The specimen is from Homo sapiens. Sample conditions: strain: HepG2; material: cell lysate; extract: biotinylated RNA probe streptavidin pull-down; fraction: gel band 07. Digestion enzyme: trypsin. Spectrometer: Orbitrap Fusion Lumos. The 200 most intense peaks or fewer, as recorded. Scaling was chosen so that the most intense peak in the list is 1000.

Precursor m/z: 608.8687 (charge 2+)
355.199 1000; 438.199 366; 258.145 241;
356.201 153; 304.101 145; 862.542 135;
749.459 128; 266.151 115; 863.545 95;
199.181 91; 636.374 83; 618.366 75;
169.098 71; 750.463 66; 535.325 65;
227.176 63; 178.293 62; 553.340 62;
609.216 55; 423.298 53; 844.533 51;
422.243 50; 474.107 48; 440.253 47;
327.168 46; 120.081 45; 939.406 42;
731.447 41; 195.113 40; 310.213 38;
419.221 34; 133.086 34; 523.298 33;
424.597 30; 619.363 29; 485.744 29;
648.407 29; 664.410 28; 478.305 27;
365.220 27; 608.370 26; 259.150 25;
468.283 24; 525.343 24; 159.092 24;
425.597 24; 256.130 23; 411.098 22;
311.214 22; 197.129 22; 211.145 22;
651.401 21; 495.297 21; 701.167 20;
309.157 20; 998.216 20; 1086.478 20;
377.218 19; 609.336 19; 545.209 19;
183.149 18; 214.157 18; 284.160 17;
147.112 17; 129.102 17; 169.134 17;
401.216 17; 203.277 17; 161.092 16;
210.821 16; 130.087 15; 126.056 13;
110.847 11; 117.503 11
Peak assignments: 161.092 -> y2+ | 258.145 -> y3+ | 355.199 -> y4+ | 468.283 -> y5+ | 664.410 -> y7+ | 227.176 -> b2+ | 553.340 -> b6+ | 749.459 -> b8+ | 862.542 -> b9+ | 310.213 -> b3-H2O+ | 535.325 -> b6-H2O+ | 731.447 -> b8-H2O+ | 844.533 -> b9-H2O+ | 199.181 -> a2+ | 525.343 -> a6+ | 169.098 -> int PA | 169.134 -> int PV-CO | 183.149 -> int LP-CO | 195.113 -> int PP | 197.129 -> int PV | 211.145 -> int LP | 256.130 -> int TGP | 266.151 -> int PAP | 327.168 -> int TGPA | 365.220 -> int PAPV | 478.305 -> int PAPVL | 259.150 -> y3+ 13C | 356.201 -> y4+ 13C | 750.463 -> b8+ 13C | 863.545 -> b9+ 13C
Shortlist: {"IITGPAPVLPPAA": "99%"}
PTMs: none; Elemental formula: C58H97N13O15; Theoretical neutral mass: 1215.7227 Da; Error: +0.1 ppm; Matched intensity: 61%; Source protein: KH domain-containing RNA-binding protein QKI (QKI, Q96PU8); Protein positions: 228-240; Observed mass: 1215.723 Da; Specificity: one end was not made by the enzyme; Order taken from the database: T3-A6, P7-V8